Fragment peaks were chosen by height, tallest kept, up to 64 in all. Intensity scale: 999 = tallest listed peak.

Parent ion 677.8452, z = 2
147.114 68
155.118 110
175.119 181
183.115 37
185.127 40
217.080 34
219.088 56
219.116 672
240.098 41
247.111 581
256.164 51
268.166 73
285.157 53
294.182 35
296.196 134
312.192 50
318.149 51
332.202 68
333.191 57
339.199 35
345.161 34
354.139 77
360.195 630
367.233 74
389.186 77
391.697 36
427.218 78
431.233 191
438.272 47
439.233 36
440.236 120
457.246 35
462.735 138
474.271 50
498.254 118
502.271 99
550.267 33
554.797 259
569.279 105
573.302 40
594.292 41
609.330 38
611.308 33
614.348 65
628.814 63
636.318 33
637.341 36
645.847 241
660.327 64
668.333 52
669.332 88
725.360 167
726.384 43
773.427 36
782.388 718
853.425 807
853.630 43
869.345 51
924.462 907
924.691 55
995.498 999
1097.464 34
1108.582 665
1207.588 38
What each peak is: y1+ +R (175.119), y3+ +HQ (440.236), y4+ +E (569.279), y6+ +GV (725.360), y7+ +G (782.388), y7++ (391.697), y8+ +A (853.425), y8++ (427.218), y9+ +A (924.462), y9++ (462.735), y10+ +A (995.498), y10++ (498.254), y11+ +L (1108.582), y11++ (554.797), b2+ +M[Oxidation]V (247.111), b3+ +L (360.195), b4+ +A (431.233), b5+ +A (502.271), b6+ +A (573.302), b2-CH4SO+ (183.115), b3-CH4SO+ (296.196), b4-CH4SO+ (367.233), b5-CH4SO+ (438.272), a2+ (219.116), a3+ (332.202), a5+ (474.271), precursor-CH4SO++ (645.847), precursor-NH3++ (669.332), internal LA (185.127), internal LAA (256.164), internal AGGV (285.157)
Possible peptides:
  M[Oxidation]VLAAAGGVEHQR: firm, 99%
Modified residues: oxidation on M1
Elemental formula: C56H95N19O18S
Mass error: -4.8 ppm
Bond coverage: 9 of 12
Precursor neutral mass: 1353.676 Da
Residues the ladder does not order: M1-V2, G8-V9, H11-Q12

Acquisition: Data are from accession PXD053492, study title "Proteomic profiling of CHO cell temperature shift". Species: Cricetulus griseus. The peptides come from proteins digested with trypsin. Acquisition: HCD on Orbitrap Eclipse.